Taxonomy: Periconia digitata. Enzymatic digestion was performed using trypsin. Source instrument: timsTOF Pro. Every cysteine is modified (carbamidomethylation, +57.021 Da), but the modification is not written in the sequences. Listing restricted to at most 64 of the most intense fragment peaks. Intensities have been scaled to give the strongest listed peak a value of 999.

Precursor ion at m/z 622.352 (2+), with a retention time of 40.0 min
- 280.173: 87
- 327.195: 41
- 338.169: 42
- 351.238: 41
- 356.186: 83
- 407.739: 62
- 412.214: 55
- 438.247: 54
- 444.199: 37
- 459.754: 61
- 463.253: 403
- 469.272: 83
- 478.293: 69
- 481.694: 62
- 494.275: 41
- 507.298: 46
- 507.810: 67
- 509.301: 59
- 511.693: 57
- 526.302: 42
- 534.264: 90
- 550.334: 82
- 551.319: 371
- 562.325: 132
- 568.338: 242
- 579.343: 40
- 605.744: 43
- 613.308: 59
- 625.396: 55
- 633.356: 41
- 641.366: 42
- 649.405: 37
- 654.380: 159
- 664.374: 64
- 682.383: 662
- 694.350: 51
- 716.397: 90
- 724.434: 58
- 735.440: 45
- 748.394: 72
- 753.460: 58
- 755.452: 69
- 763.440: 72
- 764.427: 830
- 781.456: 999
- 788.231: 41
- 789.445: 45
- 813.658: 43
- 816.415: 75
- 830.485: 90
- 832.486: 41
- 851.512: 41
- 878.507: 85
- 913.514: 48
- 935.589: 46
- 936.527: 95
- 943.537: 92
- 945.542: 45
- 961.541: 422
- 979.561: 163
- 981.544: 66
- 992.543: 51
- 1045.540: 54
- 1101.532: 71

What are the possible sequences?
QNLVLNVPTVF
Reliability: high
Close rivals: nothing close

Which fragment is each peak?
b(3)	356.19
internal NVPT	412.21
y(4)	463.25
b(5)-H2O	550.33
b(5)-NH3	551.32
y(5)	562.33
b(5)	568.34
b(6)-H2O	664.37
b(6)	682.38
a(7)	753.46
b(7)-H2O	763.44
b(7)-NH3	764.43
b(7)	781.46
y(7)	789.45
b(8)	878.51
b(9)-H2O	961.54
b(9)	979.56

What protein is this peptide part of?
Uncharacterized protein (PDIGIT_LOCUS15747, A0A9W4UY24), residues 174 to 184.

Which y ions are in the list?
y4, y5 and y7.